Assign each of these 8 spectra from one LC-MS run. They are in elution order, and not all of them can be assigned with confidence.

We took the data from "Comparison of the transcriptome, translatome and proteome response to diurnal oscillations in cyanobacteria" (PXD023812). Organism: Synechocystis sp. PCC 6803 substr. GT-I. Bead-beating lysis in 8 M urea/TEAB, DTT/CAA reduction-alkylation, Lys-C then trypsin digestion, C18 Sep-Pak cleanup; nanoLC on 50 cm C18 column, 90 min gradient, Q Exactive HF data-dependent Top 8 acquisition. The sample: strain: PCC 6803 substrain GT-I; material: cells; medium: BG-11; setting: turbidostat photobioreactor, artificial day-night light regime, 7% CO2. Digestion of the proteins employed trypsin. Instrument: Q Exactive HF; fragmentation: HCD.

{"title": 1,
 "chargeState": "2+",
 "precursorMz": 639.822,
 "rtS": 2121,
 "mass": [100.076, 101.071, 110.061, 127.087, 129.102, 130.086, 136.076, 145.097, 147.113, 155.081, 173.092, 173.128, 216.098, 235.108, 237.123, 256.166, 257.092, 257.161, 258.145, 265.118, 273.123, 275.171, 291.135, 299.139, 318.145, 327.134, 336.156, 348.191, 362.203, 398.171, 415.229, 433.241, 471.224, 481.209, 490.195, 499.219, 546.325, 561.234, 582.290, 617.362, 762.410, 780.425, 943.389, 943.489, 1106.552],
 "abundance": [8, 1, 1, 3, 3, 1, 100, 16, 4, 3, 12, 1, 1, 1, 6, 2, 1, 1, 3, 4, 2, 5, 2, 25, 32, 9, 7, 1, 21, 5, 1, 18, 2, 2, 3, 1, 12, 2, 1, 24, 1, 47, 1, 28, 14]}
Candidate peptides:
1) ATYYYALASQK (prob. 99%)
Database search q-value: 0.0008
Termini: one end was not made by the enzyme
Order taken from the database: A1-T2
Peak labels: imm(Q) (101.071) | y1-H2O (129.102) | y1-NH3 (130.086) | imm(Y) (136.076) | a2 (145.097) | y1 (147.113) | b2-H2O (155.081) | b2 (173.092) | internal SQ (216.098) | internal YA (235.108) | internal TY-CO (237.123) | internal ALA (256.166) | y2-H2O (257.161) | y2-NH3 (258.145) | internal TY (265.118) | y2 (275.171) | internal YY-CO (299.139) | b3-H2O (318.145) | internal YY (327.134) | b3 (336.156) | internal YAL (348.191) | y3 (362.203) | internal YYA (398.171) | y4-H2O (415.229) | y4 (433.241) | a4 (471.224) | b4-H2O (481.209) | internal YYY (490.195) | b4 (499.219) | y5 (546.325) | internal YYYA (561.234) | y6 (617.362) | y7-H2O (762.410) | y7 (780.425) | y8 (943.489) | y9 (1106.552)

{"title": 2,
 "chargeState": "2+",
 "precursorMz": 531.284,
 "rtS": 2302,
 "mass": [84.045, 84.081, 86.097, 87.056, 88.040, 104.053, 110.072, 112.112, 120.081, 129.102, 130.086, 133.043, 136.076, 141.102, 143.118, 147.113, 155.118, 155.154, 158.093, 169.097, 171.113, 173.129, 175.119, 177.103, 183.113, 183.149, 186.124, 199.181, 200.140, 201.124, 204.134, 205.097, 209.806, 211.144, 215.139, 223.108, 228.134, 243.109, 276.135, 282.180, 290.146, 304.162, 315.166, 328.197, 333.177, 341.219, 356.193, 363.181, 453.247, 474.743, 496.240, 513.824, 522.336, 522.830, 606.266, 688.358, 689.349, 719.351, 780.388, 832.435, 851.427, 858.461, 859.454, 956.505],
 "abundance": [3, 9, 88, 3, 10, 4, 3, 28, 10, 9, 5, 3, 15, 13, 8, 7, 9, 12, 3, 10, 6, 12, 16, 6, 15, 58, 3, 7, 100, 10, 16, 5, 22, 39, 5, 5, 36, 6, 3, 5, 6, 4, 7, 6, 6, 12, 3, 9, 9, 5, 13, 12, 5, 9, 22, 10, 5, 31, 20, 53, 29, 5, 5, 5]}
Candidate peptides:
1) (+26)-IAAGNIYEGK (prob. 85%)
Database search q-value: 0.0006
Order taken from the database: I1-A2, G4-N5
Peak labels: imm(E-H2O) (84.045) | imm(K-NH3) (84.081) | imm(L/I) (86.097) | imm(N) (87.056) | a1 (112.112) | y1-H2O (129.102) | y1-NH3 (130.086) | imm(Y) (136.076) | y1 (147.113) | a2 (183.149) | y2-H2O (186.124) | y2 (204.134) | b2 (211.144) | internal AGN (243.109) | b3 (282.180) | y3-H2O (315.166) | y3 (333.177) | internal AGNI (356.193) | b5 (453.247) | y4 (496.240) | y7 (780.388) | y8 (851.427)

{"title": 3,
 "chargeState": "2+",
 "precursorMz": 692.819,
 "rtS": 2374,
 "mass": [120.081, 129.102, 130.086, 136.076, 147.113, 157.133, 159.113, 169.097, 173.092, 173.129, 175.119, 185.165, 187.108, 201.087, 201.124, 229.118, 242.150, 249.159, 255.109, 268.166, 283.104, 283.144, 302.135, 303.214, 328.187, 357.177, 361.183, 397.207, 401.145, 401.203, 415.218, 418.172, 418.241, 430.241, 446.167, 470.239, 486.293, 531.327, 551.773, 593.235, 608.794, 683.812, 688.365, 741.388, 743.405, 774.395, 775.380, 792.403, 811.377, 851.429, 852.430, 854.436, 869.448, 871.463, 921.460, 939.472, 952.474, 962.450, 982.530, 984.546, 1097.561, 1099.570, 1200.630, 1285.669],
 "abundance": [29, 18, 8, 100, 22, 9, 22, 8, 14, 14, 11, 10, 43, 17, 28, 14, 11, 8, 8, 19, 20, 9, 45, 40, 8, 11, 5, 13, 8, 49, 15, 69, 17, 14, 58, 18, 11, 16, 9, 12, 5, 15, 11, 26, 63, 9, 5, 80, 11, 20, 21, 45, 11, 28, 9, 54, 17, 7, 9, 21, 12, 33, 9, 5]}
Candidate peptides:
1) Q(-nh3)GGGYFTC(cam)LDRK (prob. 75%)
Peak labels: imm(F) (120.081) | y1-H2O (129.102) | y1-NH3 (130.086) | imm(Y) (136.076) | y1 (147.113) | a4 (255.109) | b4 (283.104) | y2 (303.214) | a5 (418.172) | y3 (418.241) | b5 (446.167) | y7²⁺ (470.239) | y4 (531.327) | y8²⁺ (551.773) | b6 (593.235) | y10²⁺ (608.794) | parent-H2O²⁺ (683.812) | y6-H2O (774.395) | y6-NH3 (775.380) | y6 (792.403) | y7-H2O (921.460) | y7 (939.472)

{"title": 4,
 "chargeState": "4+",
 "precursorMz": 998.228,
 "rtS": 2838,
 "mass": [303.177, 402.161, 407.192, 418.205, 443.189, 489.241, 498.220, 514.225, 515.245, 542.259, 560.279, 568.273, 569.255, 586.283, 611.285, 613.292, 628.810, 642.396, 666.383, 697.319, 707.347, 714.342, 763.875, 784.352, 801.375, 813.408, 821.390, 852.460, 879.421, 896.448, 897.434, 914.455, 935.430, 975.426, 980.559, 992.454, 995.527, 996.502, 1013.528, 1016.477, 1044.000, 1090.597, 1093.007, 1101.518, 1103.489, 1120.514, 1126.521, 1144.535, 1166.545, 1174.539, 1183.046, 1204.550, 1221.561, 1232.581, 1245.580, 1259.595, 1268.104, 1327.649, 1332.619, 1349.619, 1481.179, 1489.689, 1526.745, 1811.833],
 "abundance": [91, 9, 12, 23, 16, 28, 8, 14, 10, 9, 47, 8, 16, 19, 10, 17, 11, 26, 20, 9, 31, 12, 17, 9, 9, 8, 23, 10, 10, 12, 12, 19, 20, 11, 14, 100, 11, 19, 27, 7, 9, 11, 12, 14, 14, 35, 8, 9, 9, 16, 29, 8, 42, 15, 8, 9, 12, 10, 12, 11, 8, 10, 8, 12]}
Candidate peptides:
1) ALTDNAQSLVN(deam)GAAQAVYN(deam)KFPYTTQTQGNNFAADQR (prob. 90%)
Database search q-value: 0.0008
Order taken from the database: A1-N5, N11-A14, K20-F21, P22-T25, Q36-R37
Peak labels: y2 (303.177) | internal TDNA (402.161) | internal YN(deam)K (407.192) | y3 (418.205) | y4 (489.241) | b5-NH3 (498.220) | b5 (515.245) | y5 (560.279) | b6-H2O (568.273) | b6-NH3 (569.255) | b6 (586.283) | y11²⁺ (611.285) | b7-NH3 (697.319) | y6 (707.347) | b7 (714.342) | b8-NH3 (784.352) | b8 (801.375) | y7 (821.390) | b9-H2O (896.448) | b9-NH3 (897.434) | b9 (914.455) | y8 (935.430) | y9-NH3 (975.426) | y9 (992.454) | b10-NH3 (996.502) | b10 (1013.528) | y18²⁺ (1044.000) | y19-NH3²⁺ (1093.007) | y19²⁺ (1101.518) | y10-NH3 (1103.489) | y10 (1120.514) | y20-NH3²⁺ (1174.539) | y20²⁺ (1183.046) | y11 (1221.561) | y21²⁺ (1232.581) | y22-NH3²⁺ (1259.595) | y22²⁺ (1268.104) | b14 (1327.649) | y12 (1349.619) | b16 (1526.745) | y16 (1811.833)

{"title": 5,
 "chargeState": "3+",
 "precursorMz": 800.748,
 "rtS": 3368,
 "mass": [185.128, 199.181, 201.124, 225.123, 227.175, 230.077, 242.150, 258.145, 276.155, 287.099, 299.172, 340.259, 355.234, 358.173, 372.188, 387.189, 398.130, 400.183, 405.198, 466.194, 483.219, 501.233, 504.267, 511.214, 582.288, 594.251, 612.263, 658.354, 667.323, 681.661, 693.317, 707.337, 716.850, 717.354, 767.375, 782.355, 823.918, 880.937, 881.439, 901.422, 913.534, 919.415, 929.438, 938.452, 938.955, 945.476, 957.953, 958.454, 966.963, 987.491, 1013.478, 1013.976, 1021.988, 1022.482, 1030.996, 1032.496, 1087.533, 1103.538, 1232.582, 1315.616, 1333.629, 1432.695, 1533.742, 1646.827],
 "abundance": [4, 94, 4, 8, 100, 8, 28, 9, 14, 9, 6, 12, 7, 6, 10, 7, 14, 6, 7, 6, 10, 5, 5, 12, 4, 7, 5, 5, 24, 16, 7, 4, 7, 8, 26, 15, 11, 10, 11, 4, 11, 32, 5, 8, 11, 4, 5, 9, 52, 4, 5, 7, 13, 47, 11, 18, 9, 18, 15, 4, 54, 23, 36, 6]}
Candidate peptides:
1) LLIQGN(deam)NITVTEAIHDYVEEK (prob. 80%)
2) LLIQGNN(deam)ITVTEAIHDYVEEK (prob. 15%)
The peaks do not settle the modification site.
Peak labels (best match): internal AI (185.128) | a2 (199.181) | internal TV (201.124) | b2 (227.175) | internal N(deam)N (230.077) | internal IQ (242.150) | y2-H2O (258.145) | y2 (276.155) | internal GN(deam)N (287.099) | internal IQG (299.172) | b3 (340.259) | internal LIQ (355.234) | y3-H2O (387.189) | internal GN(deam)NI (400.183) | y3 (405.198) | y4 (504.267) | y12²⁺ (716.850) | y12²⁺ isotope (717.354) | y13²⁺ (767.375) | y6 (782.355) | y14²⁺ (823.918) | y15²⁺ (880.937) | y15²⁺ isotope (881.439) | y7 (919.415) | y16-H2O²⁺ (929.438) | y16²⁺ (938.452) | y16²⁺ isotope (938.955) | y17-H2O²⁺ (957.953) | y17-NH3²⁺ (958.454) | y17²⁺ (966.963) | y18-H2O²⁺ (1021.988) | y18-NH3²⁺ (1022.482) | y18²⁺ (1030.996) | y8 (1032.496) | y19²⁺ (1087.533) | y9 (1103.538) | y10 (1232.582) | y11-H2O (1315.616) | y11 (1333.629) | y12 (1432.695) | y13 (1533.742) | y14 (1646.827)

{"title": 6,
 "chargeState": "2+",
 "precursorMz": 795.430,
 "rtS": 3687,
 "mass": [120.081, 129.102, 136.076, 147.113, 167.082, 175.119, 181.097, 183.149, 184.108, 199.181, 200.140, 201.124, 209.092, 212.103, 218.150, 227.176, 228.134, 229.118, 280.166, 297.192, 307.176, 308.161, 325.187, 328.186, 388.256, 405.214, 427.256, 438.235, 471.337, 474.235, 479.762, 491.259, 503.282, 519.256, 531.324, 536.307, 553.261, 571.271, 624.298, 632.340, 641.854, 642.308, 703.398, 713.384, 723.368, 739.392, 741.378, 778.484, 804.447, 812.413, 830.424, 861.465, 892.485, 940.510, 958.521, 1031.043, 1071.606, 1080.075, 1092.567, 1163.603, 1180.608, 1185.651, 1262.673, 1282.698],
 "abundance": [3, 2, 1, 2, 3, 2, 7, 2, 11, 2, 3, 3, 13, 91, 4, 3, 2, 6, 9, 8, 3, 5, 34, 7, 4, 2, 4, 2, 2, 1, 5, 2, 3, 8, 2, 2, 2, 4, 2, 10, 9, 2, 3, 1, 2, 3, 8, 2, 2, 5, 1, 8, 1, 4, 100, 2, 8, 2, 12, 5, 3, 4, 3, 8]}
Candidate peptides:
1) N(deam)IVVAPSILSADFSR (prob. 35%)
Peak labels: imm(F) (120.081) | y1 (175.119) | a2 (201.124) | b2 (229.118) | b3 (328.186) | b4 (427.256) | y10 (1092.567) | y11 (1163.603) | y12 (1262.673)

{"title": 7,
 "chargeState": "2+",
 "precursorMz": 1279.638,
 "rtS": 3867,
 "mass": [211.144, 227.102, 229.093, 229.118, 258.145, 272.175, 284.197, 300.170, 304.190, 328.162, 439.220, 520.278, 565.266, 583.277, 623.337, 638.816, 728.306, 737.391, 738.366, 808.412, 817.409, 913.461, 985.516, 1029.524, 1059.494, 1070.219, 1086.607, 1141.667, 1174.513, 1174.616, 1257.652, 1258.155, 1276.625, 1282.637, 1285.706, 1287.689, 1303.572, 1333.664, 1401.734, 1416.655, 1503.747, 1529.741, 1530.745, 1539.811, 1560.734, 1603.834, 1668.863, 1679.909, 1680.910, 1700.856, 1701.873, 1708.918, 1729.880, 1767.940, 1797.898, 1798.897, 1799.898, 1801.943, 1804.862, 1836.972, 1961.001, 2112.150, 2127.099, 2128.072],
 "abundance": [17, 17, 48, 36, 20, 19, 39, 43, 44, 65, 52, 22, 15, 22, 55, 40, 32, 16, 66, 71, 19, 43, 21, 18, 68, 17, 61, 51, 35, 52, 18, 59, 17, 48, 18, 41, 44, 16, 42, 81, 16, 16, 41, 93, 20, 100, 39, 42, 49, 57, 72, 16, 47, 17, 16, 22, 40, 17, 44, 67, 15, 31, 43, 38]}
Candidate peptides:
1) EVLNQGLFQIIEN(deam)GTYN(deam)AIYEK (prob. 90%)
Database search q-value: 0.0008
Order taken from the database: E1-V2, L3-L7, F8-Q9, G14-Y16, A18-I19, Y20-K22
Peak labels: b2 (229.118) | y2-H2O (258.145) | y3 (439.220) | y5 (623.337) | b7-NH3 (737.391) | y6 (738.366) | b9 (1029.524) | y9 (1059.494) | y10 (1174.513) | y11 (1303.572) | y12 (1416.655) | y13 (1529.741) | y15 (1804.862)

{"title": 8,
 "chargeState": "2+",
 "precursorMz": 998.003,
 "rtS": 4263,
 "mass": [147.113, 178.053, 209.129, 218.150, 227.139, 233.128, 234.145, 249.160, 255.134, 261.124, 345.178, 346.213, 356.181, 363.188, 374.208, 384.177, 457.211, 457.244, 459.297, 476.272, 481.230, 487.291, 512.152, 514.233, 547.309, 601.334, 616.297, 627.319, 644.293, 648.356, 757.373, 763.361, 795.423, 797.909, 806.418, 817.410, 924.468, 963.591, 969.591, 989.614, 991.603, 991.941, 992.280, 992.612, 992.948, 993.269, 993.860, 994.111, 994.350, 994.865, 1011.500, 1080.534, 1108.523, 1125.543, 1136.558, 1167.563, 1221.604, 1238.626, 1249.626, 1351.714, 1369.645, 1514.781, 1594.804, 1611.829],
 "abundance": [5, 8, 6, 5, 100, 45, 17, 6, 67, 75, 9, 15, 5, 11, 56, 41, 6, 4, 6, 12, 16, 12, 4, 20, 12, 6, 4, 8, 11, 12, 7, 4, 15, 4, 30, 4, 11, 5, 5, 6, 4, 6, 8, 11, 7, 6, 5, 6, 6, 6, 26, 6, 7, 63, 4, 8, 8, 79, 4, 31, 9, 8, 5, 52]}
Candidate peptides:
1) (+26)-DLEPYIINSEFTALESK (prob. 90%)
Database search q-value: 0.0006
Order taken from the database: D1-L2
Peak labels: y1 (147.113) | a2 (227.139) | internal PY-CO (233.128) | y2 (234.145) | b2 (255.134) | internal PY (261.124) | y3-H2O (345.178) | a3 (356.181) | y3 (363.188) | internal PYI (374.208) | b3 (384.177) | y4 (476.272) | b4 (481.230) | internal PYII (487.291) | y5 (547.309) | internal PYIIN (601.334) | a5 (616.297) | b5 (644.293) | y6 (648.356) | b6 (757.373) | y7 (795.423) | y14-NH3²⁺ (797.909) | y14²⁺ (806.418) | y8 (924.468) | y9 (1011.500) | y10-NH3 (1108.523) | y10 (1125.543) | y11-NH3 (1221.604) | y11 (1238.626) | y12 (1351.714) | y13 (1514.781) | y14-NH3 (1594.804) | y14 (1611.829)